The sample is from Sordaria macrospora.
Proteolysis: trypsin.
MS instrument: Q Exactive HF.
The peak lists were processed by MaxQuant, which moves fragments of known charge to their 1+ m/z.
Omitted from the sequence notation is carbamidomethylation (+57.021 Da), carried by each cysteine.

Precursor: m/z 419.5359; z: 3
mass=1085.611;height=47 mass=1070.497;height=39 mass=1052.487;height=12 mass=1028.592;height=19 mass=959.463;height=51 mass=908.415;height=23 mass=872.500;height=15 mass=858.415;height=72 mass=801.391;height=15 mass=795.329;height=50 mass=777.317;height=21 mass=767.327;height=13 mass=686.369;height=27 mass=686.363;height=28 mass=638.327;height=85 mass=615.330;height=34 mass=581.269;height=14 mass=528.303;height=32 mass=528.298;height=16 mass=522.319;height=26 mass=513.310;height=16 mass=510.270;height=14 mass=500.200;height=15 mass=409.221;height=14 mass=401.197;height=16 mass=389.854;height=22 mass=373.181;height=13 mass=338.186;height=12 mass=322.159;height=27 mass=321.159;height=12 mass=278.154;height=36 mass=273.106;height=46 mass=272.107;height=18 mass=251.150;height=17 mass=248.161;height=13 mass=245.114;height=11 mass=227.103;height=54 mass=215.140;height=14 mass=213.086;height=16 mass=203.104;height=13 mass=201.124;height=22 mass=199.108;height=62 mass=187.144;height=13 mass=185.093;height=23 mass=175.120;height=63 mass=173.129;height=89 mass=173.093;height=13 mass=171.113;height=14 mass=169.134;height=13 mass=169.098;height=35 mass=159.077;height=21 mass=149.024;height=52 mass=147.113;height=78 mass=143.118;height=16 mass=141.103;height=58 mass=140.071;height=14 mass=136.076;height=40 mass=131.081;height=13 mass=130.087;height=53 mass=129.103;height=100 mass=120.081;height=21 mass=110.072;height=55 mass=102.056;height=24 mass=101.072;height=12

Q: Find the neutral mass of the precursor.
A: (m/z − 1.00728) × 3 = 1255.586 Da.

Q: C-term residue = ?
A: The residue is lysine (K).

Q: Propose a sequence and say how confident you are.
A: APETGDASHLMK [secure]

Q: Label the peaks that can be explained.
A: Imm-E 102.06, Imm-H 110.07, y1-H2O 129.10, y1-NH3 130.09, a2 141.10, y1 147.11, b2 169.10, y2 278.15, y7^2 401.20, internal ASHL 409.22, internal PETGD 500.20, y4 528.30, y5 615.33, y6 686.36, y7 801.39, y8 858.42, y9 959.46, y10-H2O 1070.50

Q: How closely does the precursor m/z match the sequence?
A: The mass error is -0.6 ppm, as the calculated m/z is 419.5362.

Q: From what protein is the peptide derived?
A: Alcohol dehydrogenase-like N-terminal domain-containing protein (SMACR_05859, A0A8S8ZFX1), residues 30 to 41.

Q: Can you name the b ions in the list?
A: b2.